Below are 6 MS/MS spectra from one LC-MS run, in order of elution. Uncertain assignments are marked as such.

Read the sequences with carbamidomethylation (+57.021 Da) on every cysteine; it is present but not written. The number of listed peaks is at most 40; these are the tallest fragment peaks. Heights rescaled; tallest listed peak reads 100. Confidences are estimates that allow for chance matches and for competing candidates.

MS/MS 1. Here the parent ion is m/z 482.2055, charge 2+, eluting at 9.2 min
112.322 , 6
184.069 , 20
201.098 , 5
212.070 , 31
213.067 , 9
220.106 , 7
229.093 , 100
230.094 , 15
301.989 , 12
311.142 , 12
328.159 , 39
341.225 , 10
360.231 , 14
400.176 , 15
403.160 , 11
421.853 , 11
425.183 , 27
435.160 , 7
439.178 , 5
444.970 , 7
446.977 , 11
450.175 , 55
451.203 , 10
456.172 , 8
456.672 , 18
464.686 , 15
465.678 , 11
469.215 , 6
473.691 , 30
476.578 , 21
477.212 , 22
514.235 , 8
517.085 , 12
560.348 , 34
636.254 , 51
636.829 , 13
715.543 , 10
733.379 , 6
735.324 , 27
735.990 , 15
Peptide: NNVWCDR
Probability: 95%
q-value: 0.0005; Source protein: Lysozyme A (LYZL4, F6ZMI7)
Fragment annotation:
m/z 450.175: y3
m/z 636.254: y4
m/z 735.324: y5
m/z 425.183: y6^2+
m/z 229.093: b2
m/z 328.159: b3
m/z 514.235: b4
m/z 212.070: b2-NH3
m/z 201.098: a2
m/z 473.691: precursor-NH3^2+
m/z 230.094: b2 isotope

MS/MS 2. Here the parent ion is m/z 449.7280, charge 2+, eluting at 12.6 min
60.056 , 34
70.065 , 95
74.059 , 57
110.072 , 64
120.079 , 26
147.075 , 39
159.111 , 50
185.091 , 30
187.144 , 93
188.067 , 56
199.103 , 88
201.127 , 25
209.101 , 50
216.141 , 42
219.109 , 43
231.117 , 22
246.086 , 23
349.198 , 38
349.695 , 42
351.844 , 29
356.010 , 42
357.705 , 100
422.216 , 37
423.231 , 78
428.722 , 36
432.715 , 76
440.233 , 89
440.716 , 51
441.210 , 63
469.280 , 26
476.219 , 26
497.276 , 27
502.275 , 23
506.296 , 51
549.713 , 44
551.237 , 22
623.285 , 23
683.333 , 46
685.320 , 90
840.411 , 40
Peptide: GRFDFTR
Probability: 90%
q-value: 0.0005; Source protein: Kazal-like domain-containing protein (LOC102149479, A0A9L0S0X5)
Fragment annotation:
m/z 423.231: y3
m/z 685.320: y5
m/z 476.219: b4
m/z 623.285: b5
m/z 440.716: precursor-H2O^2+
m/z 441.210: precursor-NH3^2+
m/z 74.059: Imm-T
m/z 120.079: Imm-F

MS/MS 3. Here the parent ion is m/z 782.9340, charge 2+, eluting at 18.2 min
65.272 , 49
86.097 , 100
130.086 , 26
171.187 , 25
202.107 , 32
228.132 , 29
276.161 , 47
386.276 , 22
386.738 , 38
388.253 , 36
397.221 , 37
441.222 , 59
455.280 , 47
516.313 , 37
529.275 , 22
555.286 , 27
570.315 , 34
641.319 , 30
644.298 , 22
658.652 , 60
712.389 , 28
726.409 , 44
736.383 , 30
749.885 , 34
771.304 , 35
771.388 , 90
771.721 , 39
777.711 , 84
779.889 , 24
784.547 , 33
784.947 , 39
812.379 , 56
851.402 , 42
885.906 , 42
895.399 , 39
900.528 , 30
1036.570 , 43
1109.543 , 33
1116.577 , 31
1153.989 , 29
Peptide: AALLCHALQAQAAVK
Probability: 55%
Other possibilities: QGVGLGGLRGGGAPRGR (15%)
Fragment annotation (best match):
m/z 388.253: y4
m/z 516.313: y5
m/z 1036.570: y10
m/z 529.275: b5
m/z 130.086: y1-NH3
m/z 570.315: y6-NH3
m/z 86.097: Imm-L/I

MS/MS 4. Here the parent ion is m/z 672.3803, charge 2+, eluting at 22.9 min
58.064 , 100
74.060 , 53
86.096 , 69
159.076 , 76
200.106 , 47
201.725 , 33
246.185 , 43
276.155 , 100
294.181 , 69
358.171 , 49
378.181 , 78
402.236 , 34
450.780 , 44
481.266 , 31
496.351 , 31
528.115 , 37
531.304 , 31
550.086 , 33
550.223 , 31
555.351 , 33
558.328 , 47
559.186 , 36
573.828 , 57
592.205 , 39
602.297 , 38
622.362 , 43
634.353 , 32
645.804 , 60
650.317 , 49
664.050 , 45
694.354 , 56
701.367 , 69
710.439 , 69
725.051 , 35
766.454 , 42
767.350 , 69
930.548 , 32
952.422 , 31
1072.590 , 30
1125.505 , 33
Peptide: TGAQMLVHIVFK
Probability: 90%
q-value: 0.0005; Source protein: IQ and AAA domain-containing protein 1-like (IQCA1L, A0A3Q2HZP0)
Fragment annotation:
m/z 294.181: y2
m/z 159.076: b2
m/z 358.171: b4
m/z 602.297: b6
m/z 701.367: b7
m/z 74.060: a1
m/z 86.096: Imm-L/I

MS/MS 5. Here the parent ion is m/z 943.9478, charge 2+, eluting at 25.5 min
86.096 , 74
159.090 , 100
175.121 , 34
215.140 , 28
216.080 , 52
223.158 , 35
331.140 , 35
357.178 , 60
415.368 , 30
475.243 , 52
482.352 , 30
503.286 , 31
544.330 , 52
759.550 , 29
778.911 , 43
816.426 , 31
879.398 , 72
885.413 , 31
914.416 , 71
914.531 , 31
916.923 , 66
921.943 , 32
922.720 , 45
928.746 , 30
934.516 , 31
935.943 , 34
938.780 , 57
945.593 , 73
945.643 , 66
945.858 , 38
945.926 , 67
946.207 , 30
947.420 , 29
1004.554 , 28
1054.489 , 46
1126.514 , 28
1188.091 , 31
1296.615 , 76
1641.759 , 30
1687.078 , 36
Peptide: none found

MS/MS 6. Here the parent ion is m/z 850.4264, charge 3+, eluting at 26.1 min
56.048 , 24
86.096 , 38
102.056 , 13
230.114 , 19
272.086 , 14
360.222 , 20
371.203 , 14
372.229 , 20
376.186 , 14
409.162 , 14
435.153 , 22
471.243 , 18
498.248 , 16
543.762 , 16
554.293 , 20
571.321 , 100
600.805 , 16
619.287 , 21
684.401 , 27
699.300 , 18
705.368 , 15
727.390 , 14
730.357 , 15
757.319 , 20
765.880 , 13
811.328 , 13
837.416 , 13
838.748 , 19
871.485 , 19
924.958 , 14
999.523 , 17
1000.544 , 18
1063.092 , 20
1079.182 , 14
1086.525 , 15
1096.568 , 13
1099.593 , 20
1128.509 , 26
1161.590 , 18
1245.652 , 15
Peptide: no peptide assigned

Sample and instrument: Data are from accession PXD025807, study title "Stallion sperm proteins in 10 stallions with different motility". organism=Equus caballus. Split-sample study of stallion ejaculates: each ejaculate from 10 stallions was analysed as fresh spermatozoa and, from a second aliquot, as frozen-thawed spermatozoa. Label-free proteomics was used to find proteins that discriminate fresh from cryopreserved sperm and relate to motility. Recorded for this sample: material: spermatozoa; method: reversed-phase UHPLC, positive ESI, Q-TOF, auto MS/MS, label-free. The sample was digested using trypsin. Method used for fragmentation: CID.